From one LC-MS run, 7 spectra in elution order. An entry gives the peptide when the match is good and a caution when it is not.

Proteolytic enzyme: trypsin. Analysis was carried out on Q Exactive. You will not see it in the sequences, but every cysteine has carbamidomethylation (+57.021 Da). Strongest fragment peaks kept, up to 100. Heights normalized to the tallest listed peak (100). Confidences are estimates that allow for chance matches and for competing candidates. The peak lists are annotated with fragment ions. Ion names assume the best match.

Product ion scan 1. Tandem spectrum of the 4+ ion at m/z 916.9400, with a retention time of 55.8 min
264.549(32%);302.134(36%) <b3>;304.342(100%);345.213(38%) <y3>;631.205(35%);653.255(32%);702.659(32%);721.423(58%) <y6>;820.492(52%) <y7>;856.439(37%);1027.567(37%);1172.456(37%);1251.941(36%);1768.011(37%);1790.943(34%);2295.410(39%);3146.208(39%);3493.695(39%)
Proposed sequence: TEAESSEEEEDKEETPKPSPDADTVIVFTKPTK selected as M+1
Confidence in the match: 0.60
Neutral mass: 3663.731 Da (M+1 peak)

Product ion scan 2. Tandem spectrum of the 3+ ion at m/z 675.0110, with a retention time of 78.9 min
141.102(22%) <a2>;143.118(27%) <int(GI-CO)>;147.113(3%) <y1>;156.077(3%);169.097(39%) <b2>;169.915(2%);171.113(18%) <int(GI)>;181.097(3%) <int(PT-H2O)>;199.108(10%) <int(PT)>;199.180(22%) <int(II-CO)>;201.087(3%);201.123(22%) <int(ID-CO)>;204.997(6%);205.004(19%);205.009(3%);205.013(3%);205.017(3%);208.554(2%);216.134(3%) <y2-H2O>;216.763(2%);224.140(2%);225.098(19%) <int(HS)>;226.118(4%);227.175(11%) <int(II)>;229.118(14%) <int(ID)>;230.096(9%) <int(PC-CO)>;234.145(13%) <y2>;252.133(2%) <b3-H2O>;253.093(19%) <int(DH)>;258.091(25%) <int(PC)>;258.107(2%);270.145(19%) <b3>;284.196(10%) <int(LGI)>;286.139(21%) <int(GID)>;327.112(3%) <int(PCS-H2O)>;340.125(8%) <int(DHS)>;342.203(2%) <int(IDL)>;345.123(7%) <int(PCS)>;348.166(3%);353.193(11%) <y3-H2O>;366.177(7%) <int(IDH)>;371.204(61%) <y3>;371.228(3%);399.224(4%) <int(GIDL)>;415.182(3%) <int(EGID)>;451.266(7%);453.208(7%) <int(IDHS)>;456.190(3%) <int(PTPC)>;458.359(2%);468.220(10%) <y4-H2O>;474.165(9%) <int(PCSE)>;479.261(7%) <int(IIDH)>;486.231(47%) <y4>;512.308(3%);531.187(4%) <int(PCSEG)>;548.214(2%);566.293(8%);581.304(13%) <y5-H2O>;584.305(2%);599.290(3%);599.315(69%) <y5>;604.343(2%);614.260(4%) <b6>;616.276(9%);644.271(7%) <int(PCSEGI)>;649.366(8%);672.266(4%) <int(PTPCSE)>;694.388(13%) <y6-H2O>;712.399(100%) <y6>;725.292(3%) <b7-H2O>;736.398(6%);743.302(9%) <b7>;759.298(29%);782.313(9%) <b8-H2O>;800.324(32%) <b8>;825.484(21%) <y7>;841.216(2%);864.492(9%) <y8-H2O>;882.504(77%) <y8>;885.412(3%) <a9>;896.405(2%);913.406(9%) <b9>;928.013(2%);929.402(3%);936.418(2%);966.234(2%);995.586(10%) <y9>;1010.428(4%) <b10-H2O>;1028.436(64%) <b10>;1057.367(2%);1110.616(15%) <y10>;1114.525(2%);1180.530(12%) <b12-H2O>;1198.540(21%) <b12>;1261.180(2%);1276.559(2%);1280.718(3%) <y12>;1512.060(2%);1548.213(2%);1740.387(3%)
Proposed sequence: APTPCSEGIDLGIIIDHSK
Confidence in the match: 0.75
Neutral mass: 2022.011 Da

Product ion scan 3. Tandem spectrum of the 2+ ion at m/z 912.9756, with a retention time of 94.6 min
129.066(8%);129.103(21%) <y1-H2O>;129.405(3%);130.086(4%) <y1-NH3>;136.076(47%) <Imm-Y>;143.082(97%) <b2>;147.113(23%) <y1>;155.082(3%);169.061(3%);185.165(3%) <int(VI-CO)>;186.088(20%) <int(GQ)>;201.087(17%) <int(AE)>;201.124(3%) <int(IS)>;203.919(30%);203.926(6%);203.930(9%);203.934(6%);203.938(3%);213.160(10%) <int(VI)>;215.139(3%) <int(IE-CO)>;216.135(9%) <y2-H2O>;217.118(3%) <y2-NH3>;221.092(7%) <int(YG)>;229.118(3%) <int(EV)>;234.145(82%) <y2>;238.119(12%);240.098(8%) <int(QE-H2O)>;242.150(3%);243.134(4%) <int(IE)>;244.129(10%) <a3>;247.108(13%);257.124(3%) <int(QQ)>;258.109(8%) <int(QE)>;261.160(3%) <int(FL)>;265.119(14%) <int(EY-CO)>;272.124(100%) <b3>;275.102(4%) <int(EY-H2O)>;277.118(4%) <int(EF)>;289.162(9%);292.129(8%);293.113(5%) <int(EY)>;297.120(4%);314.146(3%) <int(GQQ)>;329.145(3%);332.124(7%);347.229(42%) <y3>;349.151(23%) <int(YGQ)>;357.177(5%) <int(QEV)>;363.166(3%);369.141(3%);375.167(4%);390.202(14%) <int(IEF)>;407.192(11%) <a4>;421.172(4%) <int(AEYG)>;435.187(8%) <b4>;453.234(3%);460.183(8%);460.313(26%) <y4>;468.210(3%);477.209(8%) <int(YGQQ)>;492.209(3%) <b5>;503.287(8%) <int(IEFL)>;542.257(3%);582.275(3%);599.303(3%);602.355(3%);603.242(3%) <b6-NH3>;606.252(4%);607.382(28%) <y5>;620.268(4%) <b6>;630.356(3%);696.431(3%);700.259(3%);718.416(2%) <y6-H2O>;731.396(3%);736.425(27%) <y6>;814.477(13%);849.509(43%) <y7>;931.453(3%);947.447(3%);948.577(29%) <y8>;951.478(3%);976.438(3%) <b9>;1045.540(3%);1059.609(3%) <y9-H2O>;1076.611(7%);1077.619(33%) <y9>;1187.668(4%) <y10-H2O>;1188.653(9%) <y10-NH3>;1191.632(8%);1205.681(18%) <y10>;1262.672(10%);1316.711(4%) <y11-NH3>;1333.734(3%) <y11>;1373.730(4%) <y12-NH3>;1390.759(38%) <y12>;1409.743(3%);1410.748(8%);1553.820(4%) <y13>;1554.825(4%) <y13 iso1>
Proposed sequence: AAEYGQQEVIEFLISK
Confidence in the match: 0.99
Mass error: +3.4 ppm; Neutral mass: 1823.937 Da; Cleavage: one end was not made by the enzyme

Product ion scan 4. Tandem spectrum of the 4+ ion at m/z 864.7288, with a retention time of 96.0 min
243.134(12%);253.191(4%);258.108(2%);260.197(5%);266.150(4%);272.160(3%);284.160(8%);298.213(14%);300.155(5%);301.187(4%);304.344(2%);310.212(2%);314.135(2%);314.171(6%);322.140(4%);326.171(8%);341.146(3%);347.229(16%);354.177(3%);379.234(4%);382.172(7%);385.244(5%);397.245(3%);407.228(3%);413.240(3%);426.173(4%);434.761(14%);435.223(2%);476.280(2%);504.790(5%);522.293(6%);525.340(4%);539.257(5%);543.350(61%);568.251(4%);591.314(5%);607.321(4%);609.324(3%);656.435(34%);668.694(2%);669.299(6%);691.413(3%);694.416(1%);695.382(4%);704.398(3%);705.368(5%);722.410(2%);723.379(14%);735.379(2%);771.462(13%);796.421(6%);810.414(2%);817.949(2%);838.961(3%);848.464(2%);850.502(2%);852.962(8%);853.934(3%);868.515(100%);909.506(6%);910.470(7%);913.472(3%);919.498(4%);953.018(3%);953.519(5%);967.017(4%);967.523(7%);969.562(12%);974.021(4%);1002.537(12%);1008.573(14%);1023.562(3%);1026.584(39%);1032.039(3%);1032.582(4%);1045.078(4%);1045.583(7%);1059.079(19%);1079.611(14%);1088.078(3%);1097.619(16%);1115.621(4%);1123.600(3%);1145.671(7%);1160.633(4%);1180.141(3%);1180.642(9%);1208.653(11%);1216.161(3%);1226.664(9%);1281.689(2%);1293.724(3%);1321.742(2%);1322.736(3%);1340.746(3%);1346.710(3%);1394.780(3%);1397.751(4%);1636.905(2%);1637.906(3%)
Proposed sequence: no peptide assigned
Neutral mass: 3454.886 Da

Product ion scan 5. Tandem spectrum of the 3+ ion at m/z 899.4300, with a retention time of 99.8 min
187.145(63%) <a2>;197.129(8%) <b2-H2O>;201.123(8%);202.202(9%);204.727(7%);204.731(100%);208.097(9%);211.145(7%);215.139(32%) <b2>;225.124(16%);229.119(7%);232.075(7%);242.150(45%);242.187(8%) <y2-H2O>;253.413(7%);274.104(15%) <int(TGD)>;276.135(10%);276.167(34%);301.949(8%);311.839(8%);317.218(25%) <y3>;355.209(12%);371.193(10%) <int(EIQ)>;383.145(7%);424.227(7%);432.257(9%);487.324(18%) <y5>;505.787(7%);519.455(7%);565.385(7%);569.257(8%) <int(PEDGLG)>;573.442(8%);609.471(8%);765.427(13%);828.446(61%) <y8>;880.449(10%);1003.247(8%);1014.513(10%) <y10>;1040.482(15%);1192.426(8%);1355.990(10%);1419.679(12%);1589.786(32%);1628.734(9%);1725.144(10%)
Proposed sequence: LTGDWEIQN[Deamidated]WGHMLADPEDGLGIK
Confidence in the match: 0.35
Also possible: LTGDWEIQNWGHMLADPEDGLGIK selected as M+1 0.15; LTGDWEIQ[Deamidated]NWGHMLADPEDGLGIK 0.10
Either deamidation, or the instrument picked a heavier isotope.
Neutral mass: 2695.268 Da

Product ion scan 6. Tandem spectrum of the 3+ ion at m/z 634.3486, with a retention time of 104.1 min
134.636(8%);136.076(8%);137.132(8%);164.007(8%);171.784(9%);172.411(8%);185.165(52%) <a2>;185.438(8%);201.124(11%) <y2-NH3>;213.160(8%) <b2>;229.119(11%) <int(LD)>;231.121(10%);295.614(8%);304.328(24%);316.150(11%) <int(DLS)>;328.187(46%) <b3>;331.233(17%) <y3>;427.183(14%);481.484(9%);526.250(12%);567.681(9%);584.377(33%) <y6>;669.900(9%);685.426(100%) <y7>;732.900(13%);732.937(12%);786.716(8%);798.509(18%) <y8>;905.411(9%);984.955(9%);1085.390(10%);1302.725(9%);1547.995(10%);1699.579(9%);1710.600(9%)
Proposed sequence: VLDLSEMSDLLTGPVIAK
Confidence in the match: 0.90
Mass error: +0.7 ppm; Neutral mass: 1900.024 Da; Cleavage: one end was not made by the enzyme

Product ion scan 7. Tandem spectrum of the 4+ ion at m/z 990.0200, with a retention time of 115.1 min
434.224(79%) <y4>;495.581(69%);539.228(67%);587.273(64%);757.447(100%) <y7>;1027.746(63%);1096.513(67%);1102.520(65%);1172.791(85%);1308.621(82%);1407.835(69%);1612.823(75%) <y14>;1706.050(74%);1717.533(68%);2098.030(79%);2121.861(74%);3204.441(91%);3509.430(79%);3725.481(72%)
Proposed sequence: NIQTVQAQVTYTLATPTQEALAEAFEHELPLLGTEK selected as M+2
Confidence in the match: 0.60
Neutral mass: 3956.051 Da (M+2 peak)